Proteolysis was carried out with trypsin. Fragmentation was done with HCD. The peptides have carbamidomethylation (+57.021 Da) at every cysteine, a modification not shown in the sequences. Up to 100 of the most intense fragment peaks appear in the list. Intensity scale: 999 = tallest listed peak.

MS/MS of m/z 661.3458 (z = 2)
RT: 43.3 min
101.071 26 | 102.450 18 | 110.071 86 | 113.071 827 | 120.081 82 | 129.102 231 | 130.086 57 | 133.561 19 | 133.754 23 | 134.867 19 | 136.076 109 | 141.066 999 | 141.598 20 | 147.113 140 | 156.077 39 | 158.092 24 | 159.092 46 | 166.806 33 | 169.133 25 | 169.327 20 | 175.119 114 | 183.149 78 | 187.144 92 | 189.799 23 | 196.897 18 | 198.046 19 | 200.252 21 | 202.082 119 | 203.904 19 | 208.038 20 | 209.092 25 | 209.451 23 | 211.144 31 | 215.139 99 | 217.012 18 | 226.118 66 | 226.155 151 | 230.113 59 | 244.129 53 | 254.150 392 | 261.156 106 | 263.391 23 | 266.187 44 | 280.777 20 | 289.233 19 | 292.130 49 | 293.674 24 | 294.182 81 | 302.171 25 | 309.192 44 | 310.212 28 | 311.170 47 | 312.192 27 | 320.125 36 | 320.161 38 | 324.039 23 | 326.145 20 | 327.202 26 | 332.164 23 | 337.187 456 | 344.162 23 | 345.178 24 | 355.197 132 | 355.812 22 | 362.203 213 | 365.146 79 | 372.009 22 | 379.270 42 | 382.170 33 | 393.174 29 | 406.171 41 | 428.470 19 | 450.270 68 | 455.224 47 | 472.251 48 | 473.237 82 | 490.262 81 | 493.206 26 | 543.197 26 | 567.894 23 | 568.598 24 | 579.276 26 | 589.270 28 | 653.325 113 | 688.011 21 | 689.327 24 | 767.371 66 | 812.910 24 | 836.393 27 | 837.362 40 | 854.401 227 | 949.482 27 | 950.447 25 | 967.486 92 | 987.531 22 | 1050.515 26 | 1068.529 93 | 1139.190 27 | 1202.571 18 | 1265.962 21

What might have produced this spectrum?
  [+43.0058]-PLTLSNYQTNK - near certain, 99%

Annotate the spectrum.
Q immonium at 101.071, a1 at 113.071, y1-H2O at 129.102, y1-NH3 at 130.086, Y immonium at 136.076, b1 at 141.066, y1 at 147.113, int. LT-CO at 187.144, int. SN at 202.082, int. LT at 215.139, a2 at 226.155, int. QT at 230.113, y2-NH3 at 244.129, b2 at 254.150, y2 at 261.156, int. YQ at 292.130, int. TLS at 302.171, a3 at 327.202, b3-H2O at 337.187, y3-NH3 at 345.178, b3 at 355.197, y3 at 362.203, int. SNY at 365.146, int. YQT at 393.174, int. NYQ at 406.171, b4-H2O at 450.270, y4-H2O at 472.251, y4-NH3 at 473.237, y4 at 490.262, int. SNYQ at 493.206, y5 at 653.325, y6 at 767.371, y7-H2O at 836.393, y7 at 854.401, y8-H2O at 949.482, y8 at 967.486, y9-H2O at 1050.515, y9 at 1068.529

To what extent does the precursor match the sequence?
The calculated m/z equals 661.3410; accordingly, the error equals +7.3 ppm.

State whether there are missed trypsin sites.
Count: 0.